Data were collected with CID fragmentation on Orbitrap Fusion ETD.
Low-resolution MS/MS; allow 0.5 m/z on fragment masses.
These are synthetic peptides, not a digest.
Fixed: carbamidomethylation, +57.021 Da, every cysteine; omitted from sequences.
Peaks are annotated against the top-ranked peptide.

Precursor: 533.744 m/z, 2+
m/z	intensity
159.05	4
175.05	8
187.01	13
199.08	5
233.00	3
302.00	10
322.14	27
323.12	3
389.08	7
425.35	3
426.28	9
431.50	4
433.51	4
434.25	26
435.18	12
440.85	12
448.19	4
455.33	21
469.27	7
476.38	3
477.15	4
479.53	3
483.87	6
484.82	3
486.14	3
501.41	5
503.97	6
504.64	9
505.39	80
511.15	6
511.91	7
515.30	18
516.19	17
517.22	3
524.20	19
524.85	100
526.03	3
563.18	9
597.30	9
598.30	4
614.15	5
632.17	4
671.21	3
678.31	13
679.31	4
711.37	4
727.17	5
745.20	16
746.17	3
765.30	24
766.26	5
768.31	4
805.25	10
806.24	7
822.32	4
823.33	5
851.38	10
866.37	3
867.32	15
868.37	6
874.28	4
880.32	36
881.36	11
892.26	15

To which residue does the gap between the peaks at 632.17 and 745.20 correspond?
The gap amounts to 113.03; the matching residue is leucine or isoleucine (L/I) at residue mass 113.08.

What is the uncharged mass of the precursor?
1065.473 Da = 2 × (m/z − 1.00728).

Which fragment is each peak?
175.05 = y1+, 322.14 = y2+, 435.18 = y3+, 563.18 = y4+, 678.31 = y5+, 765.30 = y6+, 880.32 = y7+, 440.85 = y7++, 187.01 = b2+, 302.00 = b3+, 389.08 = b4+, 632.17 = b6+, 745.20 = b7+, 892.26 = b8+, 486.14 = b5-H2O+, 614.15 = b6-H2O+, 727.17 = b7-H2O+, 874.28 = b8-H2O+, 159.05 = a2+, 524.85 = prec-H2O++, 679.31 = y5+ M+1, 746.17 = b7+ M+1, 766.26 = y6+ M+1, 881.36 = y7+ M+1

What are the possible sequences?
1) DADSDQLFR	99%

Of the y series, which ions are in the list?
y1, y2, y3, y4, y5, y6 and y7.

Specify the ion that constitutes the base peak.
What appears at m/z 524.85 is prec-H2O++, namely the whole peptide after loss of water.

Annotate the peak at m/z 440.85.
The ion y7++ gives the peak at m/z 440.85; it corresponds to the last 7 residues (DSDQLFR), charge 2+.

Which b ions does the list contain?
b2, b3, b4, b6, b7 and b8.